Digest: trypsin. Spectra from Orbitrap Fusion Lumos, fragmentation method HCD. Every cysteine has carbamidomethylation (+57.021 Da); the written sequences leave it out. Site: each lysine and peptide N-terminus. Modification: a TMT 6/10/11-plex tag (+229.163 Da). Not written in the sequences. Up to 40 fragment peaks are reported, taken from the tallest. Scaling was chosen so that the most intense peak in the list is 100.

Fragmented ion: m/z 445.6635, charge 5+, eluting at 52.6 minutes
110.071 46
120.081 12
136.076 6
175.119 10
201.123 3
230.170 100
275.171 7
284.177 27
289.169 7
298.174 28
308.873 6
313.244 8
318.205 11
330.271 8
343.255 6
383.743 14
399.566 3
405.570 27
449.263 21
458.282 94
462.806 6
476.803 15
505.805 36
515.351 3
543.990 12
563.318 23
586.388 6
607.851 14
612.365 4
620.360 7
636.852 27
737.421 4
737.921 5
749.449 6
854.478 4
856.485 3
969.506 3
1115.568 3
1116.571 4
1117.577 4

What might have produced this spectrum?
LDHKFDLMYAKR
Conf.: 99%

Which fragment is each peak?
{"y1 +R": 175.119, "y4(2+) +YAK": 383.743, "y5(2+) +M": 449.263, "y6(2+) +L": 505.805, "y7(2+) +D": 563.318, "y8(2+) +F": 636.852, "y9(3+) +K": 543.990, "b1 +L": 343.255, "b2 +D": 458.282, "b3(2+) +H": 298.174, "b4(2+) +K": 476.803, "b4(3+)": 318.205, "b6(2+) +FD": 607.851, "b6(3+)": 405.570, "y2-NH3": 515.351, "y3-NH3": 586.388, "y4-NH3": 749.449, "b3-H2O(2+)": 289.169, "KFD internal": 620.360, "imm. H": 110.071, "imm. F": 120.081, "imm. Y": 136.076, "cleaved tag": 230.170}

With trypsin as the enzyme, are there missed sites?
It contains 2, located after K4 and K11.